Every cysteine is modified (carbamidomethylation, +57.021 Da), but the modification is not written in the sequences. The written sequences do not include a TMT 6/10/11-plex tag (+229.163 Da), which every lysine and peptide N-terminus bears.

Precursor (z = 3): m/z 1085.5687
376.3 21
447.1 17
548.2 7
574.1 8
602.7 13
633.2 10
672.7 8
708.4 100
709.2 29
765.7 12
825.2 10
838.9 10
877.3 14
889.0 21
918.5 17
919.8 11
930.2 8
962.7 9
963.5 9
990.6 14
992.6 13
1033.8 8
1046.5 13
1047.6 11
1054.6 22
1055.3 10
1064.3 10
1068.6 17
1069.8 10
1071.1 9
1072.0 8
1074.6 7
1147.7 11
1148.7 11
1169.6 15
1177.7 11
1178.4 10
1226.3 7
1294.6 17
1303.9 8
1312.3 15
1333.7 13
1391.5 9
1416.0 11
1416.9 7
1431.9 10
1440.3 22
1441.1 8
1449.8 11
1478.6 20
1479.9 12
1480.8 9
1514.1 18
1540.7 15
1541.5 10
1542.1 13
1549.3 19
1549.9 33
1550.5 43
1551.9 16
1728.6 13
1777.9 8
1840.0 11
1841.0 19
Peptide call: AGPFGQIFRPDNFVFGQTGAGNNWAK
Confidence: almost certain
Formula: C145[13C]8H222N38[15N]2O39
Mass error: +0.5 ppm
Cleavages seen: 11 of 25
Neutral mass: 3253.684 Da
Residues the ladder does not order: A1-D11, F15-G16, G19-A20, G21-N23
Annotation: {"376.3": "y1", "447.1": "y2", "633.2": "y3", "918.5": "y6", "1046.5": "y8", "1147.7": "y9", "1479.9": "y12", "1840.0": "y15", "708.4": "b11++", "765.7": "b12++", "838.9": "b13++", "889.0": "b14++", "990.6": "b16++", "1054.6": "b17++", "1440.3": "b25++ or y24-H2O++", "1480.8": "y12 iso1"}

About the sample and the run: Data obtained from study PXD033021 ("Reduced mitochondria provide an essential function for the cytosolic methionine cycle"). Sample species: Paratrimastix pyriformis. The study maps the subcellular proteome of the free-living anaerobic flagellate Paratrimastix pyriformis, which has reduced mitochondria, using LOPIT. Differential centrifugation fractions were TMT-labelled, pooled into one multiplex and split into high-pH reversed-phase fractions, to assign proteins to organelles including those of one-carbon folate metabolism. Conditions of this sample: material: cells; tmt channels: differential centrifugation subcellular fractions (LOPIT). Proteolysis: trypsin. Mass spectrometer Orbitrap Fusion, fragmentation CID. Expect fragment mass errors of up to 0.5 m/z.